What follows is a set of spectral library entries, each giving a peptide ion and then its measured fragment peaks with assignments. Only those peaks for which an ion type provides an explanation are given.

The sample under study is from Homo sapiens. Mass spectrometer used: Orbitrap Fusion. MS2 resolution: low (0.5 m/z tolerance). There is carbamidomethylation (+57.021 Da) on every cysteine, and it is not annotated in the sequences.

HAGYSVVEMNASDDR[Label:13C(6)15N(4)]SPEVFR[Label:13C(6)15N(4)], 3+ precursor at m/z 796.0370
181.1[259](a2)  185.1[252](y1)
209.1[485](b2)  248.1[107](b3-H2O)
266.1[87](b3)  314.2[71](y2-H2O)
401.2[93](a4)  429.1[72](b4)
431.2[70](y3)  455.7[158](y7++)
513.4[269](y8++)  657.4[74](y5)
744.5[93](y6)  772.6[125](y13++)
790.3[191](prec-H2O+++)  837.1[108](y14++)
886.6[168](y15++)  910.4[95](y7)
979.6[296](y17++)  1080.6[157](y19-H2O++)
1089.7[999](y19++)  1125.2[804](y20++)
Certainty: 99%